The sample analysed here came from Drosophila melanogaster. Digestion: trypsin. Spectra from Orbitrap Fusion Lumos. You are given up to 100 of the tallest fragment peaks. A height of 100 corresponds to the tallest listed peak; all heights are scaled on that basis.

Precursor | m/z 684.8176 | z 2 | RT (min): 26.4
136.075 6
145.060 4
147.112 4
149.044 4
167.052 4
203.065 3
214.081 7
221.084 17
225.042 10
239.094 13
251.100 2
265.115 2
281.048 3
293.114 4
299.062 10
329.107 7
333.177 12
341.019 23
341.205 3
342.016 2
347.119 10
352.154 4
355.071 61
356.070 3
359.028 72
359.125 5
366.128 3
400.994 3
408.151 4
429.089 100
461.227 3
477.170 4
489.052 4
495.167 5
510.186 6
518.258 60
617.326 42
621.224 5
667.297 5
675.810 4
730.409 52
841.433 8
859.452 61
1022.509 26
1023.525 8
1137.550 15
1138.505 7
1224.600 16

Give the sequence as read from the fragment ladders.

Precursor record: m/z 684.8176 | charge 2+ | neutral mass 1367.621 Da.

y ions read from the C-terminal end; the starting point is water plus a proton (19.018):
y1 147.112: +128.094 = K
y? 333.177: +186.065 = a gap that fits W, or A + D, or E + G (order open)
y? 461.227: +128.050 = Q
y? 518.258: +57.031 = G
y? 617.326: +99.068 = V
y? 730.409: +113.083 = L/I
y? 859.452: +129.043 = E
y? 1022.509: +163.057 = Y
y? 1137.550: +115.041 = D
Mass difference, last y ion to MH+: 231.08 = a gap that fits A + C(+57.02) (order open)

b ladder, read from the N-terminal end, beginning with a proton (1.007):
b2 145.060: +144.053 = a gap that fits G + S (order open)
b4 347.119: +202.059 = a gap that fits A + M, or D + S (order open)
b5 510.186: +163.067 = Y

Across the two ladders, b 145.060 to the complement of y 1137.550: 87.03 = S

So far the sequence reads <144.053>SDYELVGQ<186.065>K, with masses in place of the unread parts. L is written for L/I.

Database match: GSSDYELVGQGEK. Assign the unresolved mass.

144.053 = GS (calculated 144.053)
186.065 = GE (calculated 186.064)
The whole peptide comes to 1367.620 Da, against 1367.621 measured.

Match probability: 0.99
Assigned peaks:
| m/z | ion |
|---|---|
| 136.075 | immonium Y |
| 145.060 | b2 |
| 147.112 | y1 |
| 203.065 | internal SD |
| 214.081 | b3-18 |
| 293.114 | internal YE |
| 329.107 | b4-18 |
| 333.177 | y3 |
| 347.119 | b4 |
| 366.128 | internal SDY |
| 461.227 | y4 |
| 510.186 | b5 |
| 518.258 | y5 |
| 617.326 | y6 |
| 621.224 | b6-18 |
| 675.810 | precursor-18(2+) |
| 730.409 | y7 |
| 841.433 | y8-18 |
| 859.452 | y8 |
| 1022.509 | y9 |
| 1137.550 | y10 |